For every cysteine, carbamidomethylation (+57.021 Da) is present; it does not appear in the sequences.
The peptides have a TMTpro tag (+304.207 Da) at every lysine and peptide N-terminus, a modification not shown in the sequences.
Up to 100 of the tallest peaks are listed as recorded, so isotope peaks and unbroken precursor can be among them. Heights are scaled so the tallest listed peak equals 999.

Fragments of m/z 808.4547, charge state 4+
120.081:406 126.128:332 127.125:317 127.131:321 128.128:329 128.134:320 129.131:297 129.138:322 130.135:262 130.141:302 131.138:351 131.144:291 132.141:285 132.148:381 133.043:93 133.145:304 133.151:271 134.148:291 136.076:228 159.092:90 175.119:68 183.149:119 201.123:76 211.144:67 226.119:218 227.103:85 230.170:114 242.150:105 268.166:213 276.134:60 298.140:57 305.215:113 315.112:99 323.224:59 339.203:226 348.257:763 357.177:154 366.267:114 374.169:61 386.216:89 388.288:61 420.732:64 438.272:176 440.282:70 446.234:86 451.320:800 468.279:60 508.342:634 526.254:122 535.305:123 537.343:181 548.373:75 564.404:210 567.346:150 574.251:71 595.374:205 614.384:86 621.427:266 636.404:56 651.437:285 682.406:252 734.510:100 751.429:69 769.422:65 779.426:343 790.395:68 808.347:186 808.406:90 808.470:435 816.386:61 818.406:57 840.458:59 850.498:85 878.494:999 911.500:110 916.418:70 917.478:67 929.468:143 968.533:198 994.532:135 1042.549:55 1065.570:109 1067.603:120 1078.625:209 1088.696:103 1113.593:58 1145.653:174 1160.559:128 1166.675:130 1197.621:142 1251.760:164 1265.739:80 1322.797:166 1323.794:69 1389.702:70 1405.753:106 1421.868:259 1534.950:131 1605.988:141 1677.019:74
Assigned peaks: 451.320 y1 +K, 508.342 y2 +G, 621.427 y3 +I, 734.510 y4 +I, 468.279 b1 +Y, 567.346 b2 +V, 769.422 b3 +W[+15.9949], 840.458 b4 +A, 911.500 b5 +A, 1197.621 b9, 994.532 b6-18, 1065.570 b7-18, 440.282 a1, 298.140 internal PAE, 526.254 internal PAEID, 120.081 F immonium, 136.076 Y immonium, 159.092 W immonium, 305.215 intact tag, 126.128 reporter, 127.125 reporter, 127.131 reporter, 128.128 reporter, 128.134 reporter, 129.131 reporter, 129.138 reporter, 130.135 reporter, 130.141 reporter, 131.138 reporter, 131.144 reporter, 132.141 reporter, 132.148 reporter, 133.145 reporter, 133.151 reporter, 134.148 reporter
Candidate peptides:
#1 YVW[+15.9949]AATAGGVFQSITPAEIDVIIGK, 40%
Observed mass: 3229.790 Da

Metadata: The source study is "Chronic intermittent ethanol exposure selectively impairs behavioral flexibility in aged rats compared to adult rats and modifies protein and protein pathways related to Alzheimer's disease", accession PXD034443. Sample origin: Rattus norvegicus. Sample conditions: material: hippocampus; time: young adult (8 weeks old at start); tmt mix: ethanol gavage and water gavage rats; fraction: 12. Proteolytic enzyme: trypsin. These spectra were measured on Q Exactive HF.